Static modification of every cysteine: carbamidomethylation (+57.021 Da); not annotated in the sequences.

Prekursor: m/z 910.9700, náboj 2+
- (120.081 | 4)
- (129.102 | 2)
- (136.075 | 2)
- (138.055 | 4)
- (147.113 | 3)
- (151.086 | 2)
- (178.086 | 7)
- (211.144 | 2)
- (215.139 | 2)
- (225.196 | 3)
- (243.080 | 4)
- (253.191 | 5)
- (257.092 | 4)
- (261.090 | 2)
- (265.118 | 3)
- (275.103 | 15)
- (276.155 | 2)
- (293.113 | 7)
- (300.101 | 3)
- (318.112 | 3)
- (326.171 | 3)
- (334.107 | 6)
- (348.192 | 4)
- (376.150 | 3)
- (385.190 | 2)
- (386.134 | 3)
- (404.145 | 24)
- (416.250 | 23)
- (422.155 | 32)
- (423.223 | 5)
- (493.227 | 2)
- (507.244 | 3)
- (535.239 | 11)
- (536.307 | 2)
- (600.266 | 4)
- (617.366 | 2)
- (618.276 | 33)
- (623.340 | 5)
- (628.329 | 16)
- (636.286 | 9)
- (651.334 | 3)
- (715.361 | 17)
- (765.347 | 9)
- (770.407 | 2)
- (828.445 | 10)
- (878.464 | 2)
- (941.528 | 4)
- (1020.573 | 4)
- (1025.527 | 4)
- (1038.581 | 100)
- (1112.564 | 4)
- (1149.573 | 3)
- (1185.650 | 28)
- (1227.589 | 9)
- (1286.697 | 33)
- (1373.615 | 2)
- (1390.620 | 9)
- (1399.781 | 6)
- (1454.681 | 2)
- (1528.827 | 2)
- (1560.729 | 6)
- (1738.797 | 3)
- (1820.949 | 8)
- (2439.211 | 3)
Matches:
#1 (ac)-YSEITFPILSPDPATK (85%)
#2 another sequence or form (15%)
Molecular formula: C85H129N17O27 | Theoretical neutral mass: 1819.9244 Da | Explained intensity: 76% | Bonds covered: 11 of 15 | Protein: Cytochrome f (petA, Q3C1I8) | Position in protein: 158-173 | Residues whose order the peaks leave open: Y1-S2, P11-D12, P13-T15
Assigned peaks: 120.081 imm. F, 129.102 y1-H2O, 136.075 imm. Y, 147.113 y1, 178.086 a1, 211.144 internal-PI, 215.139 internal-IT, 265.118 a2, 275.103 b2-H2O, 293.113 b2, 404.145 b3-H2O, 416.250 y4, 422.155 b3, 507.244 a4, 535.239 b4, 618.276 b5-H2O, 623.340 internal-PILSPD, 628.329 y6, 636.286 b5, 715.361 y7, 765.347 b6-H2O, 828.445 y8, 941.528 y9, 1020.573 y10-H2O, 1038.581 y10, 1185.650 y11, 1286.697 y12, 1399.781 y13, 1528.827 y14

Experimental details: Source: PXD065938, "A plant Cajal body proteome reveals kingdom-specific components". Biological source: Nicotiana benthamiana. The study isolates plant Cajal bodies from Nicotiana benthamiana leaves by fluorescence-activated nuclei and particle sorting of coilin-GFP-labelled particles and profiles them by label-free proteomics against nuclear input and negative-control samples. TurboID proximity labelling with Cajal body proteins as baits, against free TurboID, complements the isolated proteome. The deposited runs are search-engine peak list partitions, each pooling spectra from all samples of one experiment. Cleavage enzyme: trypsin. Multiply charged fragments may be listed at their singly charged m/z, since the data were charge-deconvoluted.